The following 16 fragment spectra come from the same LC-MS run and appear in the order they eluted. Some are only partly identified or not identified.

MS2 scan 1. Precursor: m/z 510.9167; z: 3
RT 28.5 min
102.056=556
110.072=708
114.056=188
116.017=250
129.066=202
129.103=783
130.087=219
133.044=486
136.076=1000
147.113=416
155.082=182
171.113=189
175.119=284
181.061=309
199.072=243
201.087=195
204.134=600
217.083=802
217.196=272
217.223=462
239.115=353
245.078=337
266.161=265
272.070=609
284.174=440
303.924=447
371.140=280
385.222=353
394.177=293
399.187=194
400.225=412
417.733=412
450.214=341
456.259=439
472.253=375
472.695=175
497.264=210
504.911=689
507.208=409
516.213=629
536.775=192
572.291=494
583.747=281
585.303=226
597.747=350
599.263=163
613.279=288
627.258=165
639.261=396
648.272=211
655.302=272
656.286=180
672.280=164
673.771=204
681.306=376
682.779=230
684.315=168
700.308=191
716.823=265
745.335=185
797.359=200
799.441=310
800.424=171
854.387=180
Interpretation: QC[Carbamidomethyl]VAEGSPQRVN[Deamidated]GK
Match probability: 90%
Peaks accounted for: 102.06 -> imm(E), 129.10 -> y1-H2O, 130.09 -> y1-NH3, 133.04 -> imm(C(cam)), 147.11 -> y1, 204.13 -> y2, 272.07 -> b2-NH3, 371.14 -> b3-NH3, 400.23 -> y7²⁺, 472.25 -> y9²⁺, 504.91 -> parent-H2O³⁺, 536.78 -> y10²⁺, 572.29 -> y11²⁺, 627.26 -> b6-H2O, 655.30 -> b12-H2O²⁺, 684.32 -> b13-NH3²⁺, 799.44 -> y7

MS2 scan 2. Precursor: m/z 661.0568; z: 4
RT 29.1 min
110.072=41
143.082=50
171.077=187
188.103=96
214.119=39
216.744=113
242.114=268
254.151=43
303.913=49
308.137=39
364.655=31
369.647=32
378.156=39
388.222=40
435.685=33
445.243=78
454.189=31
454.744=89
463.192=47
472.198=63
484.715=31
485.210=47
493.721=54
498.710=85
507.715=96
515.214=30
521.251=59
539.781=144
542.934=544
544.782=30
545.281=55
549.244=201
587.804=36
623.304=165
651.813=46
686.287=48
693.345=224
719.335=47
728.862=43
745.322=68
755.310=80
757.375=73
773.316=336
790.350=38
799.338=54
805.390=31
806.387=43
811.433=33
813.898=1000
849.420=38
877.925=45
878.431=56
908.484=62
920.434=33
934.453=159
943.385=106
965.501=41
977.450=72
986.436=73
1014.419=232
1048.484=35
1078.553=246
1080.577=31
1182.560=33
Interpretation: no confident match

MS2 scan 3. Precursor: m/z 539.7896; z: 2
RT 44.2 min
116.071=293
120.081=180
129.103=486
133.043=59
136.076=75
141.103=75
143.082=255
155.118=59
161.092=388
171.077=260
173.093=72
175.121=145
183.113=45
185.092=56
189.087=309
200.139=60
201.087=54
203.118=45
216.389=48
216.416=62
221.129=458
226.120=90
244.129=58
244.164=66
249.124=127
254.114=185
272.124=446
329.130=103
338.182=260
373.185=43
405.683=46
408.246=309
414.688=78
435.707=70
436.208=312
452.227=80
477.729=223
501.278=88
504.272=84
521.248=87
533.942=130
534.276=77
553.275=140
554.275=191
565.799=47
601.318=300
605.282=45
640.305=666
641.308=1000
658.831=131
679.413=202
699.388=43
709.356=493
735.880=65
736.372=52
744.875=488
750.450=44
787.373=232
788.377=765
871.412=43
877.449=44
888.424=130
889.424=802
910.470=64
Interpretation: APC[Carbamidomethyl]APPLQPK
Match probability: 70%
Other candidates: anything else, probability 30%
Peaks accounted for: 129.10 -> y1-H2O, 133.04 -> imm(C(cam)), 141.10 -> a2, 244.16 -> y2, 329.13 -> b3, 504.27 -> y9²⁺, 679.41 -> y6, 750.45 -> y7, 910.47 -> y8

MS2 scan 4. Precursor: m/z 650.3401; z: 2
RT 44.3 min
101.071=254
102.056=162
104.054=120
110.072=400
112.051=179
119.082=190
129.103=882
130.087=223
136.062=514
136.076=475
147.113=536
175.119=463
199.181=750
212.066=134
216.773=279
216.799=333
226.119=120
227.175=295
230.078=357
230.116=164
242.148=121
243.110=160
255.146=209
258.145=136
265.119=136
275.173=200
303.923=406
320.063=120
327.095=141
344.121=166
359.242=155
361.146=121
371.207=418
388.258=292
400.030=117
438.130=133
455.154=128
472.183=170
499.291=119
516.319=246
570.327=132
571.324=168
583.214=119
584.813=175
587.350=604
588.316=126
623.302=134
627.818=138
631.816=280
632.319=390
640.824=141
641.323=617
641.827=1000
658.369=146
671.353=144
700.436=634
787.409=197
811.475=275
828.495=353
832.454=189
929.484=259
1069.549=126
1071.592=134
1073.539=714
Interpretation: N[Deamidated]NNQQLAQLQK
Match probability: 55%
Other candidates: NN[Deamidated]NQQLAQLQK, probability 40%
The site of the modification is ambiguous.
Peaks accounted for (best match): 101.07 -> imm(Q), 129.10 -> y1-H2O, 130.09 -> y1-NH3, 147.11 -> y1, 212.07 -> b2-H2O, 230.08 -> b2, 258.15 -> y2-NH3, 275.17 -> y2, 327.10 -> b3-NH3, 344.12 -> b3, 388.26 -> y3, 455.15 -> b4-NH3, 472.18 -> b4, 499.29 -> y4-NH3, 516.32 -> y4, 570.33 -> y5-NH3, 583.21 -> b5-NH3, 587.35 -> y5, 641.32 -> parent-H2O²⁺, 641.83 -> parent-NH3²⁺, 700.44 -> y6, 811.48 -> y7-NH3, 828.50 -> y7

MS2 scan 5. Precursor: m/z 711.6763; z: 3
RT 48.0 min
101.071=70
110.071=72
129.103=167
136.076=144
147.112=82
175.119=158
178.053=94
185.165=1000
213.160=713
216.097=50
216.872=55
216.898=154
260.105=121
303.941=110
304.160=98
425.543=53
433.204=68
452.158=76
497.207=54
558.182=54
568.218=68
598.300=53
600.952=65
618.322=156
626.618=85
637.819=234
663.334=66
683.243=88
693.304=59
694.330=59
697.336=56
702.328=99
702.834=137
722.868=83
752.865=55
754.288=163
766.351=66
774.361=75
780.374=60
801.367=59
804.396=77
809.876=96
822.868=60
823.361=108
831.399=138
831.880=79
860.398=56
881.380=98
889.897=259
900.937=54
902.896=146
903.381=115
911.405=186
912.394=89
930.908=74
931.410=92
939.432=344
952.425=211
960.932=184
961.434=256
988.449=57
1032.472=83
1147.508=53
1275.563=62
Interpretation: unidentified

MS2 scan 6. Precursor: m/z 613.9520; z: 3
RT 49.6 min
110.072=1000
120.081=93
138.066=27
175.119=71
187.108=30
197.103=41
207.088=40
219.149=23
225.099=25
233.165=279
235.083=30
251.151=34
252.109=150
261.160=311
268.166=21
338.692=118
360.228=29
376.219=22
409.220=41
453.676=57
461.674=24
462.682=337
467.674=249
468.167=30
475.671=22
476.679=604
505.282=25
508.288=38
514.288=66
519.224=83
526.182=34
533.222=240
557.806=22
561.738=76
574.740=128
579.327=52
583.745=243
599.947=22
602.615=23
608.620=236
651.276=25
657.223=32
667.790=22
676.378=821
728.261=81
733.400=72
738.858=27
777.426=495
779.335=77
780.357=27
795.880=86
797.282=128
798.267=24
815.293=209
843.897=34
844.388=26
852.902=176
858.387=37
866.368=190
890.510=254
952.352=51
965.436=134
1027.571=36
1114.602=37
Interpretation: no reliable match

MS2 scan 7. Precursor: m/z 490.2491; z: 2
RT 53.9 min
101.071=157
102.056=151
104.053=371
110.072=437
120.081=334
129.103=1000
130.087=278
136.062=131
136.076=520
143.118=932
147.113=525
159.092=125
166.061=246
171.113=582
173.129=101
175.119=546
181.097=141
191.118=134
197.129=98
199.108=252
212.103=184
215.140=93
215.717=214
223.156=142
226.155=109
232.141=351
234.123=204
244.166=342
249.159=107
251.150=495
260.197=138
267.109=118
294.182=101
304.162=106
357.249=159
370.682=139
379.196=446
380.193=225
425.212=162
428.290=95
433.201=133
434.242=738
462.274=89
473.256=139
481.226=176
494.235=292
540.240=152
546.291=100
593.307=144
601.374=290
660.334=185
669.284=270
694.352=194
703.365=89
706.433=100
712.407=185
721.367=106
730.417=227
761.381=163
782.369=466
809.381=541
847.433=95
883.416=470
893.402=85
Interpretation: AVDTVFN[Deamidated]GR
Match probability: 98%
Peaks accounted for: 120.08 -> imm(F), 143.12 -> a2, 171.11 -> b2, 175.12 -> y1, 232.14 -> y2, 494.24 -> y4, 593.31 -> y5, 694.35 -> y6, 809.38 -> y7

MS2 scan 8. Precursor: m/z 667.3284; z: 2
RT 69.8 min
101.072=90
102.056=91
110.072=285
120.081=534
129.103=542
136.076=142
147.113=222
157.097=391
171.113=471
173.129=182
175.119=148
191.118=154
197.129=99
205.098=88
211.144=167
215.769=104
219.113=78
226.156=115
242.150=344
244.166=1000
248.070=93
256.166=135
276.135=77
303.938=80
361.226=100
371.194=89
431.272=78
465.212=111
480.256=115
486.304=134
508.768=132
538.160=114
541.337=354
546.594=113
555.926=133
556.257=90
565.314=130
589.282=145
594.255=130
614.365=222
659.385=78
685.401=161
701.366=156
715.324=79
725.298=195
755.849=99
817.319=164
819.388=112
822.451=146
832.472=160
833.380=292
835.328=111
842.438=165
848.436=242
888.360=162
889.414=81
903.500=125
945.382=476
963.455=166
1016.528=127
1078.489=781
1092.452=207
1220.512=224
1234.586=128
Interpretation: VGVN[Deamidated]DFC[Carbamidomethyl]PTVPK
Match probability: 99%
Peaks accounted for: 120.08 -> imm(F), 129.10 -> a2, 147.11 -> y1, 157.10 -> b2, 226.16 -> y2-H2O, 244.17 -> y2, 256.17 -> b3, 371.19 -> b4, 538.16 -> internal-N[Deamidated]DFC[Carbamidomethyl], 541.34 -> y5, 589.28 -> y10²⁺, 701.37 -> y6, 848.44 -> y7, 963.46 -> y8, 1078.49 -> y9, 1234.59 -> y11

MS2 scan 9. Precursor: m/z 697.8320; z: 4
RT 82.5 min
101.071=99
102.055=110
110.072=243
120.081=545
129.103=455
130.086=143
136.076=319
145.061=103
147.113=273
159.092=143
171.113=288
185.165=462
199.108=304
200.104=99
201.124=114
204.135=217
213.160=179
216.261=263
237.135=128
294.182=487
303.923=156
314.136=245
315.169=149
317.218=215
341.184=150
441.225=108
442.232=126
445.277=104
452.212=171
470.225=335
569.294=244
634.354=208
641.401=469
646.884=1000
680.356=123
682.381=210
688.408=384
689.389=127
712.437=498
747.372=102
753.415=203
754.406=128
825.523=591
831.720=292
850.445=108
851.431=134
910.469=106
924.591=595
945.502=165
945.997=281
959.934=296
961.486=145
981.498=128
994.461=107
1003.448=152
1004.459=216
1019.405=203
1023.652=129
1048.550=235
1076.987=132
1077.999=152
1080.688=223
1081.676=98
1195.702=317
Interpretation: SGQRPVMEVFREEEEDSFPKDFK with an M+2 precursor
Match probability: 85%
Other candidates: anything else, probability 15%
Peaks accounted for: 101.07 -> imm(Q), 102.06 -> imm(E), 120.08 -> imm(F), 129.10 -> y1-H2O, 130.09 -> y1-NH3, 145.06 -> b2, 147.11 -> y1, 294.18 -> y2, 634.35 -> y5, 831.72 -> b21³⁺, 850.45 -> y7-H2O, 851.43 -> y7-NH3, 959.93 -> b16²⁺, 1003.45 -> b17²⁺, 1076.99 -> b18²⁺

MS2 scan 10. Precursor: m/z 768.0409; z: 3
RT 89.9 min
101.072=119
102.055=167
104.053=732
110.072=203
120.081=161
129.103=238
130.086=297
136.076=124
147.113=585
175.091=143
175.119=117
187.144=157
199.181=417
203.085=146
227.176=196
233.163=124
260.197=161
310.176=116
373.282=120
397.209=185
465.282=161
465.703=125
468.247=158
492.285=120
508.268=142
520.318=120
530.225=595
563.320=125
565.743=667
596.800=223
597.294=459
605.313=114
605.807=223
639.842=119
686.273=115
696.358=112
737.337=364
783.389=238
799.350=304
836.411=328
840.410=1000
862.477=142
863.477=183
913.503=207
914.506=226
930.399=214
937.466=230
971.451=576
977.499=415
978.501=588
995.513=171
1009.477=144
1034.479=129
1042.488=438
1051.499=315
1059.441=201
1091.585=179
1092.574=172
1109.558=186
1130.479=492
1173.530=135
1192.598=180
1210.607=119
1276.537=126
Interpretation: KSYIATQGC[Carbamidomethyl]LQNTVNDFWR with an M+1 precursor
Match probability: 85%
Other candidates: KSYIATQGC[Carbamidomethyl]LQ[Deamidated]NTVNDFWR, probability 5%
The 1 Da shift has two readings: isotope or deamidation.
Peaks accounted for (best match): 101.07 -> imm(Q), 120.08 -> imm(F), 136.08 -> imm(Y), 175.12 -> y1, 492.29 -> b4, 508.27 -> y3, 563.32 -> b5, 737.34 -> y5, 836.41 -> y6, 937.47 -> y7, 1009.48 -> b9, 1034.48 -> y8-NH3, 1051.50 -> y8

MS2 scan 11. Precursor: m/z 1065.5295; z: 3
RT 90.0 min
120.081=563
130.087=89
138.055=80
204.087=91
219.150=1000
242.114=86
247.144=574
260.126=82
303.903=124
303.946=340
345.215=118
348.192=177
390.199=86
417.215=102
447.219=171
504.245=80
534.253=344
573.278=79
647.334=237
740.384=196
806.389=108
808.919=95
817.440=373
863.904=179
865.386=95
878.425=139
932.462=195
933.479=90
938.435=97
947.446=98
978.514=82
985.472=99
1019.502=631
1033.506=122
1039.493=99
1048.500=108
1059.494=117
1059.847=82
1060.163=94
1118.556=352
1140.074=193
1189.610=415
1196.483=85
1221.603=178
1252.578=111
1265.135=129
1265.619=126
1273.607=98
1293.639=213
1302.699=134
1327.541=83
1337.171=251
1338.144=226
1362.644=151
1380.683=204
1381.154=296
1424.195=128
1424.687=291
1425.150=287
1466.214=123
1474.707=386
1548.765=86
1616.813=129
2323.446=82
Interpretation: FVTSSSGSYGGVR[Methyl]GGSFSGTLAVSDGLLSGNEK
Match probability: 75%
Other candidates: anything else, probability 25%
Peaks accounted for: 120.08 -> imm(F), 130.09 -> y1-NH3, 219.15 -> a2, 247.14 -> b2, 348.19 -> b3, 390.20 -> y3, 417.22 -> b4-H2O, 447.22 -> y4, 504.25 -> b5-H2O, 534.25 -> y5, 647.33 -> y6, 817.44 -> y8, 932.46 -> y9, 938.44 -> b20-NH3²⁺, 1019.50 -> y10, 1059.85 -> parent-NH3³⁺, 1118.56 -> y11, 1140.07 -> y24²⁺, 1189.61 -> y12, 1221.60 -> y25²⁺, 1265.14 -> y26²⁺, 1265.62 -> b27-H2O²⁺, 1293.64 -> y27²⁺, 1302.70 -> y13, 1337.17 -> y28²⁺, 1380.68 -> y29²⁺, 1424.20 -> y30²⁺, 1424.69 -> y30²⁺ iso1, 1466.21 -> y31-NH3²⁺, 1474.71 -> y31²⁺

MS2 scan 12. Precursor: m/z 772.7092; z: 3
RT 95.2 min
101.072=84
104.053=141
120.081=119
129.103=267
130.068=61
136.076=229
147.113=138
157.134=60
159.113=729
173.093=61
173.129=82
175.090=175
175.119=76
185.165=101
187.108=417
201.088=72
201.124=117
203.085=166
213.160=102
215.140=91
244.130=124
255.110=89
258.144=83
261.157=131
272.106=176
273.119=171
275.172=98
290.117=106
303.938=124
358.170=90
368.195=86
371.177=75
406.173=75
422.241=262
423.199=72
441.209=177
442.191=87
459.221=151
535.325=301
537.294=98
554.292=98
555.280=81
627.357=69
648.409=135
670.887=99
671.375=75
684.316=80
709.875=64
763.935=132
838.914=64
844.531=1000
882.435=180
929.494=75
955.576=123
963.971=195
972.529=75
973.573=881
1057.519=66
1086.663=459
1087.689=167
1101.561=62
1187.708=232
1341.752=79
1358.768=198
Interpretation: MASVYSEEGNIEHAFILYNK with an M+1 precursor
Match probability: 90%
Peaks accounted for: 104.05 -> imm(M), 120.08 -> imm(F), 129.10 -> y1-H2O, 136.08 -> imm(Y), 147.11 -> y1, 175.09 -> a2, 203.09 -> b2, 244.13 -> y2-NH3, 258.14 -> internal-ASV, 261.16 -> y2, 272.11 -> b3-H2O, 290.12 -> b3, 371.18 -> b4-H2O, 709.88 -> y12²⁺, 838.91 -> y14²⁺, 882.44 -> y15²⁺, 963.97 -> y16²⁺

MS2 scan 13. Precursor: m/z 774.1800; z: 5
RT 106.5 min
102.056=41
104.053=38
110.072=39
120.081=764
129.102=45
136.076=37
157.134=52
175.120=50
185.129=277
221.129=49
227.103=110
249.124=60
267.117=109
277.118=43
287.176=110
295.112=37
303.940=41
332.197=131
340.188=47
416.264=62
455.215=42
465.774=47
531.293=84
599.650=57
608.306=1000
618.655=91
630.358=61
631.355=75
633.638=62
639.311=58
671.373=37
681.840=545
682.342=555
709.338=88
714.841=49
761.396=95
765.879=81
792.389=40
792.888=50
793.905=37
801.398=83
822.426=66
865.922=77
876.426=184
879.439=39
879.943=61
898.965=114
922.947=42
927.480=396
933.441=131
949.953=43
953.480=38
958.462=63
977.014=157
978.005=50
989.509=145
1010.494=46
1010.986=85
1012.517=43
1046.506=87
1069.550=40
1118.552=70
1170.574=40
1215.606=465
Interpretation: FENAAAGNKPEAVEVTFADFDGVLYHISNPN[Deamidated]GDKTK
Match probability: 60%
Other candidates: FENAAAGNKPEAVEVTFADFDGVLYHISN[Deamidated]PNGDKTK, probability 10%; anything else, probability 30%
The site of the modification is ambiguous.
Peaks accounted for (best match): 102.06 -> imm(E), 110.07 -> imm(H), 120.08 -> imm(F), 129.10 -> y1-H2O, 136.08 -> imm(Y), 249.12 -> a2, 277.12 -> b2, 714.84 -> b14²⁺, 793.91 -> y14²⁺, 822.43 -> y15²⁺, 879.44 -> b17-H2O²⁺, 879.94 -> y16²⁺, 953.48 -> y17²⁺, 1010.99 -> y18²⁺, 1046.51 -> y19²⁺, 1170.57 -> y21²⁺

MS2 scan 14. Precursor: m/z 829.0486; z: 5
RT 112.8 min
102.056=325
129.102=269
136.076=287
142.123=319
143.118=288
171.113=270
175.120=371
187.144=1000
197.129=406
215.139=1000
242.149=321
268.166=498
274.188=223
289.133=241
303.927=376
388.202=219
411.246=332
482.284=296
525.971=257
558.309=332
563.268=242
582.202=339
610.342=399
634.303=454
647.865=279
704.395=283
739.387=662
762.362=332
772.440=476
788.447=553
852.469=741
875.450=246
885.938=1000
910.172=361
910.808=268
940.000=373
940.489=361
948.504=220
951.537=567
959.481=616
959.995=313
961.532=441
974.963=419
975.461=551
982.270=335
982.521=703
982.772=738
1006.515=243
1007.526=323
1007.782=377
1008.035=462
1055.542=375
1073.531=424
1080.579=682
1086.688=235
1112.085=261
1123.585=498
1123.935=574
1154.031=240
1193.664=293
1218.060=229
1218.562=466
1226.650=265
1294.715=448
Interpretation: ITAVC[Carbamidomethyl]KVPDEAEVVVERDVILDNPALTLEVLEQAHVR with an M+1 precursor
Match probability: 95%
Peaks accounted for: 102.06 -> imm(E), 143.12 -> internal-AV-CO, 171.11 -> internal-AV, 175.12 -> y1, 187.14 -> a2, 197.13 -> b2-H2O, 215.14 -> b2, 268.17 -> b3-H2O, 274.19 -> y2, 289.13 -> internal-C[Carbamidomethyl]K, 388.20 -> internal-VC[Carbamidomethyl]K, 411.25 -> y3, 482.28 -> y4, 525.97 -> y14³⁺, 610.34 -> y5, 647.87 -> y11²⁺, 704.40 -> y12²⁺, 739.39 -> y6, 772.44 -> b7, 788.45 -> y14²⁺, 852.47 -> y7, 910.17 -> y24³⁺, 948.50 -> b17²⁺, 951.54 -> y8, 1055.54 -> b19²⁺, 1080.58 -> y9, 1112.09 -> b20²⁺, 1123.59 -> y30³⁺, 1193.66 -> y10, 1294.72 -> y11

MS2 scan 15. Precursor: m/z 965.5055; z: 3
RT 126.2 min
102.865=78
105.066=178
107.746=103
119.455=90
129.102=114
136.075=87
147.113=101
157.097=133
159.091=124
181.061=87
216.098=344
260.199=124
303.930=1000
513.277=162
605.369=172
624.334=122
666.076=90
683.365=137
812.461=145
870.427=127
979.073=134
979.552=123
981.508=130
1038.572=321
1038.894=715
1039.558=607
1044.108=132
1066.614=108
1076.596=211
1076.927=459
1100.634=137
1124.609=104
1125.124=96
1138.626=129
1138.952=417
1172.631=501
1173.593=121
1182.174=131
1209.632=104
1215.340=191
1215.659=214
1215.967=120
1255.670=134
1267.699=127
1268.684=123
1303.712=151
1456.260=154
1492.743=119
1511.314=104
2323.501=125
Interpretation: EC[Carbamidomethyl]ANGYLELLDHVLLTLQKPN[Deamidated]PDLK
Match probability: 25%
Other candidates: EC[Carbamidomethyl]ANGYLELLDHVLLTLQ[Deamidated]KPNPDLK, probability 15%; EC[Carbamidomethyl]AN[Deamidated]GYLELLDHVLLTLQKPNPDLK, probability 5%; anything else, probability 55%
The site of the modification is ambiguous.
Peaks accounted for (best match): 129.10 -> y1-H2O, 136.08 -> imm(Y), 147.11 -> y1, 260.20 -> y2, 812.46 -> y7, 979.55 -> y17²⁺, 1044.11 -> y18²⁺, 1100.63 -> y19²⁺, 1182.17 -> y20²⁺, 1267.70 -> y22²⁺

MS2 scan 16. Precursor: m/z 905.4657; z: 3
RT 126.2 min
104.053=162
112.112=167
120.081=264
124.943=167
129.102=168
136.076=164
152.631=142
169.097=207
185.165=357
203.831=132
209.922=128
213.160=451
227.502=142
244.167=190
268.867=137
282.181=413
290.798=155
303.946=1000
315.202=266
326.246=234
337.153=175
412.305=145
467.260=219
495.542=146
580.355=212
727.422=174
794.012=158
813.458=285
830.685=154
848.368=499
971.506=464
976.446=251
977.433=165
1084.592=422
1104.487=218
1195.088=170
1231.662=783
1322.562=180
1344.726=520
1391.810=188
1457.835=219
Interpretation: LVIITDMLHQLLSMQQGGPTC[Carbamidomethyl]NSR with an M+2 precursor
Match probability: 90%
Peaks accounted for: 104.05 -> imm(M), 185.17 -> a2, 213.16 -> b2, 326.25 -> b3, 848.37 -> y8, 1104.49 -> y10, 1322.56 -> y12

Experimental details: Organism of origin: Mus musculus. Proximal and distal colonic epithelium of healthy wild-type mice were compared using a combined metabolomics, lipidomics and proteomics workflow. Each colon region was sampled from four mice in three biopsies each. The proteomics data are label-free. Digestion of the proteins employed trypsin. Setup: Q Exactive HF-X, HCD.